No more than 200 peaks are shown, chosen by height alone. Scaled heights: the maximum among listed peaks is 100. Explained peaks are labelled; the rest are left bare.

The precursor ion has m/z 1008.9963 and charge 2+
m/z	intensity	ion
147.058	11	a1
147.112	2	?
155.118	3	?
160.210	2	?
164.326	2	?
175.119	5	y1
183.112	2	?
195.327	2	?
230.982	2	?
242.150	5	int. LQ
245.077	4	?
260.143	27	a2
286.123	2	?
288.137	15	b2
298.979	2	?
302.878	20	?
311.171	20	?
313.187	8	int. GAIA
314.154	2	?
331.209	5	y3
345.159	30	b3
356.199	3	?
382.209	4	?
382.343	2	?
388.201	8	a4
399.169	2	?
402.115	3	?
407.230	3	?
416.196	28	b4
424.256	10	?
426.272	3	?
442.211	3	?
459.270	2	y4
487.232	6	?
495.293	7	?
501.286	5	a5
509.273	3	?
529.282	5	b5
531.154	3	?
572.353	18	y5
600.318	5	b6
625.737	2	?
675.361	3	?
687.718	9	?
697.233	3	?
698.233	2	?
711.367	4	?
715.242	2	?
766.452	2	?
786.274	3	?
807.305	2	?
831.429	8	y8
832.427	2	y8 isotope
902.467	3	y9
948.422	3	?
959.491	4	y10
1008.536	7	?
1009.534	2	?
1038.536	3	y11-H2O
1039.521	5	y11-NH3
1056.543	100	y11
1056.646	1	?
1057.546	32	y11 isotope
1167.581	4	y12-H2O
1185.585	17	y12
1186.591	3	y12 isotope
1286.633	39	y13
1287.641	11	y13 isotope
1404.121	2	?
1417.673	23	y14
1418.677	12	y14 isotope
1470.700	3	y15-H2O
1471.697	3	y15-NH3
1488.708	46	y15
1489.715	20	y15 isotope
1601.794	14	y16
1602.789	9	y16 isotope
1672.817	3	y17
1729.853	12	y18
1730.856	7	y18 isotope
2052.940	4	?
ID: C[+71.0371]IGAIAMTEPGAGSDLQGVR [more likely than not, 70%]
Neutral mass: 2015.978 Da

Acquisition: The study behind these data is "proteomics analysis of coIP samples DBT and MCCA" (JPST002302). Species of origin: Mus musculus. Sample details: genotype: wild type; treatment: IgG control pull-down. Digestion protease: trypsin. Acquisition: HCD on Q Exactive.